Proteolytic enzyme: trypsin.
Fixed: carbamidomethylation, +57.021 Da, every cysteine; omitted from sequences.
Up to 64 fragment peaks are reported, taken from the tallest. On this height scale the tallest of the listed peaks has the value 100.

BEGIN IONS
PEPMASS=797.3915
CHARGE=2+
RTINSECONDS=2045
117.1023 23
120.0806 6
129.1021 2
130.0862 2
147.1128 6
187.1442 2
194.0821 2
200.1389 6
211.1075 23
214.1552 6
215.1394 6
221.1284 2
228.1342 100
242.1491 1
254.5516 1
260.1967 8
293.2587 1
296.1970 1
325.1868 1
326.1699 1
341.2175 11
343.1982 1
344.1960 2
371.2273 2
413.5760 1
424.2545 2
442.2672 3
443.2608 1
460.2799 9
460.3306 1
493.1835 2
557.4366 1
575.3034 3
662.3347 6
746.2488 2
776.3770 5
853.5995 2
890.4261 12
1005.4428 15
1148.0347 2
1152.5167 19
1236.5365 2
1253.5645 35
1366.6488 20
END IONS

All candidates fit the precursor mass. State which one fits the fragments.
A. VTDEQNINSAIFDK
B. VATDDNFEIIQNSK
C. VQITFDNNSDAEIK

Answer C: VQITFDNNSDAEIK.

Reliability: high, 99%
Peaks accounted for: 120.08 immonium F, 129.10 y1-H2O, 130.09 y1-NH3, 147.11 y1, 187.14 int. IT-CO, 200.14 a2, 211.11 b2-NH3, 214.16 int. QI-CO, 215.14 int. IT, 228.13 b2, 242.15 int. QI, 260.20 y2, 325.19 int. QIT-H2O, 341.22 b3, 343.20 int. QIT, 371.23 y3-H2O, 424.25 b4-H2O, 442.27 b4, 460.28 y4, 575.30 y5, 662.33 y6, 776.38 y7, 890.43 y8, 1005.44 y9, 1152.52 y10, 1236.54 y11-NH3, 1253.56 y11, 1366.65 y12